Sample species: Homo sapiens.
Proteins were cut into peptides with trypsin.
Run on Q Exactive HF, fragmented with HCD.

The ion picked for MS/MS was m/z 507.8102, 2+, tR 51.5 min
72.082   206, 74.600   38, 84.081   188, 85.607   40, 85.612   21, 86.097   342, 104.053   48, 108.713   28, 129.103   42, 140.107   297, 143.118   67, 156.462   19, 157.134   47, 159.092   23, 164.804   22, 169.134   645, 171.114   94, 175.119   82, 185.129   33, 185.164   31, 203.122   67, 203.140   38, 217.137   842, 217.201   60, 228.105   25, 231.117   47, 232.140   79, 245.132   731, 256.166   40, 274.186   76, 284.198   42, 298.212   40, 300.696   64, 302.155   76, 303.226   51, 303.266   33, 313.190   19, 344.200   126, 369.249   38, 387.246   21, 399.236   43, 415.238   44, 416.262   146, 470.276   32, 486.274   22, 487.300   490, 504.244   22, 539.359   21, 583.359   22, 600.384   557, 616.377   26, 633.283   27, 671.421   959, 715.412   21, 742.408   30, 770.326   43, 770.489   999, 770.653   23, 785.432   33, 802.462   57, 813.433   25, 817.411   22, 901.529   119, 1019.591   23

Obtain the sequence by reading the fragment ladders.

The 2+ precursor at m/z 507.8102 corresponds to a neutral mass of 1013.606 Da.

y ions: C-terminus first, starting mass water plus a proton (19.018):
y1 175.119: +156.101 = R
y2 232.140: +57.021 = G
y? 416.262: +184.122 = a gap consistent with A + L/I
y? 487.300: +71.038 = A
y? 600.384: +113.084 = L/I
y? 671.421: +71.037 = A
y? 770.489: +99.068 = V
y? 901.529: +131.040 = M
MH+ - last y ion: 113.08 = L/I

b-ion ladder, read starting at the N-terminus, from a single proton (1.007):
b2 245.132: +244.125 = a gap consistent with F + P, or L/I + M
b3 344.200: +99.068 = V
b4 415.238: +71.038 = A

These steps get as far as LMVALA<184.122>GR, leaving the gaps open. Mass does not tell L from I, so L stands for either.

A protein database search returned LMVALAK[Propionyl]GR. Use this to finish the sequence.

The gap of 184.122 is K[Propionyl], calculated 184.121.
Peptide mass: 1013.606 Da (calculated).

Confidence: 90%
Explained peaks: y1 +R 175.119 | y2 +G 232.140 | y3 +K[Propionyl] 416.262 | y4 +A 487.300 | y5 +L 600.384 | y5 2+ 300.696 | y6 +A 671.421 | y7 +V 770.489 | y8 +M 901.529 | b2 +LM 245.132 | b3 +V 344.200 | b4 +A 415.238 | y3-NH3 399.236 | y4-NH3 470.276 | y5-NH3 583.359 | a2 217.137 | a4 387.246 | int(VA-CO) 143.118 | int(AL-CO) 157.134 | int(VA) 171.114 | int(AL) 185.129 | int(MV-CO) 203.122 | int(MV) 231.117 | int(AK[Propionyl]) 256.166 | int(VAL) 284.198 | int(MVA) 302.155 | int(AK[Propionyl]G) 313.190 | int(LAK[Propionyl]) 369.249 | imm(V) 72.082 | imm(L/I) 86.097 | imm(M) 104.053